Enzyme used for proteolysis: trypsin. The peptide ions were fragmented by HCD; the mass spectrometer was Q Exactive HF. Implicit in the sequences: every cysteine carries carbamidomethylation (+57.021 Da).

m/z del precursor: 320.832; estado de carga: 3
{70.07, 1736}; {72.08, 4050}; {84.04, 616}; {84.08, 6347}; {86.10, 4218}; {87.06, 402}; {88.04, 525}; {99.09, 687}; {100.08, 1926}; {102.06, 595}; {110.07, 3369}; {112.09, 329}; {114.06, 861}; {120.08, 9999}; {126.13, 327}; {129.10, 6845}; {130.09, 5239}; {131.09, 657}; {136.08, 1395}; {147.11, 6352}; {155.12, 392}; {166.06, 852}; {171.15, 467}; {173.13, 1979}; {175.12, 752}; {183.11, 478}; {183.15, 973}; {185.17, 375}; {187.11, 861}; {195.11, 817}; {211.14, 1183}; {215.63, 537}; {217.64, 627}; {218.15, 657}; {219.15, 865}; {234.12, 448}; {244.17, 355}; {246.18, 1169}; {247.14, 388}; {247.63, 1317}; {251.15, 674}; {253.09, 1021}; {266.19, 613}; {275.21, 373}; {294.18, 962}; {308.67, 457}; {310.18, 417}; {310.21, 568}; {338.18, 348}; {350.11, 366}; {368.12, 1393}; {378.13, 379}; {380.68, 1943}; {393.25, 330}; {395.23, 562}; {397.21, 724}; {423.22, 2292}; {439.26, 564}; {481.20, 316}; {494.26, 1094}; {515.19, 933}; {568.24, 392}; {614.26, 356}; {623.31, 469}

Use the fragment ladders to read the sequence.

A precursor at m/z 320.832 with charge 3+ means a neutral mass of 959.474 Da.

y ladder as read from the C-terminus, with water plus a proton (19.018) as the base:
y1 147.11: +128.09 = K
y2 246.18: +99.07 = V
y3 393.25: +147.07 = F
y5 623.31: +230.06 = maybe D + D
From: last y ion; to: whole peptide (MH+); difference: 337.17 = residues left unassigned

Start at 1.007 (a proton) and follow the b series from the N-terminus:
b? 338.18: +337.17 = residues left unassigned
b? 568.24: +230.06 = maybe D + D
Step from the last b ion to MH+ less water: 374.23 = residues left unassigned

Together the steps give [gap 337.17][gap 230.06]FVK, with each open stretch written as its mass.

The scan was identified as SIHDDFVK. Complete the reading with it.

337.17 Da is SIH, whose residues add up to 337.175.
230.06 Da is DD, whose residues add up to 230.054.
The whole peptide comes to 959.471 Da, against 959.474 measured.

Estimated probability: 99%
Fragment matches:
120.08,F immonium
129.10,y1-H2O
147.11,y1
84.08,K-NH3 immonium
130.09,y1-NH3
86.10,L/I immonium
72.08,V immonium
110.07,H immonium
173.13,a2
380.68,y6^2
368.12,HDD internal
246.18,y2
253.09,HD internal
515.19,HDDF internal
219.15,FV-CO internal
251.15,IH internal
88.04,D immonium
183.11,b2-H2O
623.31,y5
568.24,b5
247.14,FV internal
378.13,DDF internal
338.18,b3
393.25,y3
481.20,IHDD internal